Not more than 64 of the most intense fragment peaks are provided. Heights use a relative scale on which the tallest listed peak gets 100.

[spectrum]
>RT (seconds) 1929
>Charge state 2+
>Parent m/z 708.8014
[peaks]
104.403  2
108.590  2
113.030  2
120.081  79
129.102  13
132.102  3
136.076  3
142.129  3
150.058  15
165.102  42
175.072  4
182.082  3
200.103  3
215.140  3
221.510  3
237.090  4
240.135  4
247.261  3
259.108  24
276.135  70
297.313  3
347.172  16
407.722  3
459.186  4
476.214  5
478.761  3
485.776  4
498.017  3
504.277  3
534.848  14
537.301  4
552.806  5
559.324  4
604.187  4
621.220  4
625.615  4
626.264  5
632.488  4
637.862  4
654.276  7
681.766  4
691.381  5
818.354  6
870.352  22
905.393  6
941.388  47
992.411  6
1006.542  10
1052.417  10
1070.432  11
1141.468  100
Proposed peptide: FQAEASEKDSSSM
Reliability: very high
Other possibilities: nothing close
Formula: C57H89N15O25S
Error: +0.5 ppm
Bond coverage: 7 of 12
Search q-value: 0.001
From protein: Melanoma-associated antigen D2 (MAGED2, Q9UNF1)
Taxon: Homo sapiens
Stretches of unproven order: F1-Q2, S6-E7, K8-S11
Fragment assignments: imm. F (120.081) | y1 (150.058) | int SS (175.072) | int QA (200.103) | y2 (237.090) | b2-NH3 (259.108) | b2 (276.135) | b3 (347.172) | b4-NH3 (459.186) | b4 (476.214) | y12-H2O++ (626.264) | y6 (654.276) | y8 (870.352) | y9 (941.388) | y10-H2O (1052.417) | y10 (1070.432) | y11 (1141.468)

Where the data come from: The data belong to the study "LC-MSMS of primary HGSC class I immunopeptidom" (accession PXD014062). Organism: Homo sapiens. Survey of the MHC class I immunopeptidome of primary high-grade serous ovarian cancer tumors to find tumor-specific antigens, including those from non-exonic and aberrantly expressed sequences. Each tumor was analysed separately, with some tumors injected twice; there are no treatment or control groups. Recorded for this sample: material: ovarian tumor tissue; clinical group: high-grade serous ovarian carcinoma; extract: MHC class I immunoprecipitated peptides (W6/32). The experiment did not involve protease digestion of the sample. The mass spectrometer was Q Exactive HF.